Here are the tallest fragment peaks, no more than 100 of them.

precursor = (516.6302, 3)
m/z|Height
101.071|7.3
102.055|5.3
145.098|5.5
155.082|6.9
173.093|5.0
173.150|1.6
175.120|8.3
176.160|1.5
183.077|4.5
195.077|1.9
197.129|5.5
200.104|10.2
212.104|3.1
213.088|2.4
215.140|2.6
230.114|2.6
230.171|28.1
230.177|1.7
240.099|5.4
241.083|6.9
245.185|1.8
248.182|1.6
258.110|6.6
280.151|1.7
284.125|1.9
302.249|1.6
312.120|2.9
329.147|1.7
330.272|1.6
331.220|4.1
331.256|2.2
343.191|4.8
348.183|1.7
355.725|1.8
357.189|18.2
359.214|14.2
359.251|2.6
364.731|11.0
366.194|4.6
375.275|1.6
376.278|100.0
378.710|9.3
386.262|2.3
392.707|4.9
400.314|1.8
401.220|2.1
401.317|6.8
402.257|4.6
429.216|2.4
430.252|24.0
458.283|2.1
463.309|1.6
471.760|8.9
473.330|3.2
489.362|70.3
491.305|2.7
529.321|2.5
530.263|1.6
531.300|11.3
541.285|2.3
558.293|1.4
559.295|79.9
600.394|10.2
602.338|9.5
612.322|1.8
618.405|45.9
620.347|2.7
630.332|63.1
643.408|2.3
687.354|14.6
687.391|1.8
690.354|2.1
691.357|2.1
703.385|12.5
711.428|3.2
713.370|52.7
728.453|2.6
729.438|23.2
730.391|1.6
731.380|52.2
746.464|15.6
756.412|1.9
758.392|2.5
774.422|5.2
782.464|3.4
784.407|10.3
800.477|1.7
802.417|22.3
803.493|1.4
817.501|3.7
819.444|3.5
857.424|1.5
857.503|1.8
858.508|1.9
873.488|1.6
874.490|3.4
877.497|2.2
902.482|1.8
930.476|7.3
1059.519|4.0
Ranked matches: {"[+229.1629]-EAEATAQEIK[+229.1629]": "99%"}
Modified residues: a TMT 6/10/11-plex tag on the N-terminus and a TMT 6/10/11-plex tag on K10 | Theoretical neutral mass: 1546.8608 Da | Intensity explained: 79% | Bonds covered: 9 of 9 | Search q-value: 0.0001 | Organism: Desulfitobacterium hafniense | Measured neutral mass: 1546.869 Da | Order not fixed by the main ion series: none
Interpreted peaks: 101.07 [Imm-Q], 102.06 [Imm-E], 145.10 [internal AT-CO], 155.08 [internal AT-H2O], 173.09 [internal AT], 200.10 [internal AQ], 230.11 [internal QE-CO], 230.17 [whole tag], 240.10 [internal QE-H2O], 245.19 [y2++], 258.11 [internal QE], 329.15 [internal AQE], 331.22 [a1], 359.21 [b1], 359.25 [y1-NH3], 364.73 [y4-H2O++], 376.28 [y1], 402.26 [a2], 430.25 [b2], 489.36 [y2], 531.30 [a3], 541.29 [b3-H2O], 559.30 [b3], 600.39 [y3-H2O], 602.34 [a4], 612.32 [b4-H2O], 618.41 [y3], 630.33 [b4], 703.39 [a5], 713.37 [b5-H2O], 728.45 [y4-H2O], 729.44 [y4-NH3], 731.38 [b5], 746.46 [y4], 774.42 [a6], 784.41 [b6-H2O], 800.48 [y5-NH3], 802.42 [b6], 817.50 [y5], 902.48 [a7], 930.48 [b7], 1059.52 [b8]

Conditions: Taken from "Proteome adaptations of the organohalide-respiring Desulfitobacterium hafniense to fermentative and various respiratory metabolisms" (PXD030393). The sample was prepared from Desulfitobacterium hafniense DCB-2. The peptides result from digestion with trypsin. How were the spectra acquired? On Orbitrap Fusion Lumos, using HCD.